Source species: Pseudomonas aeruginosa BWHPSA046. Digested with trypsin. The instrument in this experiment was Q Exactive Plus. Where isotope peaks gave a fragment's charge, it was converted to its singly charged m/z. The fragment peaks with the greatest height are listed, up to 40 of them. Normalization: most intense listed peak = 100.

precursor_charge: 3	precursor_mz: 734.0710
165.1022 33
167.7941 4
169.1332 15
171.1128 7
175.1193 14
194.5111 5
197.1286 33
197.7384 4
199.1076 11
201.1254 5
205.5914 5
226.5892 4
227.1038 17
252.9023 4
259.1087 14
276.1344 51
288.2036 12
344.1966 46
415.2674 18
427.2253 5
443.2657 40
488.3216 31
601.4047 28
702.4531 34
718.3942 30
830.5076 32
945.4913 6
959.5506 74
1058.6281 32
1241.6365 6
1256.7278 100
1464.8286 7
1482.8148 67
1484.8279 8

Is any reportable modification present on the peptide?
No reportable modification.

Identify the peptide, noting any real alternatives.
FQPVFVPEPTVEQTISILR
Confidence: 0.99

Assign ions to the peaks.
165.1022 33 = none
167.7941 4 = none
169.1332 15 = int PV-28
171.1128 7 = int PT-28
175.1193 14 = y1
194.5111 5 = none
197.1286 33 = int PV
197.7384 4 = none
199.1076 11 = int PT
201.1254 5 = int TV
205.5914 5 = none
226.5892 4 = none
227.1038 17 = int PE
252.9023 4 = none
259.1087 14 = b2-17
276.1344 51 = b2
288.2036 12 = y2
344.1966 46 = int PVF
415.2674 18 = none
427.2253 5 = none
443.2657 40 = int PVFV
488.3216 31 = y4
601.4047 28 = y5
702.4531 34 = y6
718.3942 30 = b6
830.5076 32 = y7
945.4913 6 = none
959.5506 74 = y8
1058.6281 32 = y9
1241.6365 6 = b11
1256.7278 100 = y11
1464.8286 7 = y13-18
1482.8148 67 = y13
1484.8279 8 = none

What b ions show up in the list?
b2, b6 and b11.

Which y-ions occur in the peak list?
y1, y2, y4, y5, y6, y7, y8, y9, y11 and y13.

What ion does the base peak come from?
m/z 1256.7278 is labelled y11, which refers to the last 11 residues (PTVEQTISILR), charge 1+.

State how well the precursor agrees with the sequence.
That is an error of -1.3 ppm, since the calculated m/z is 734.0719.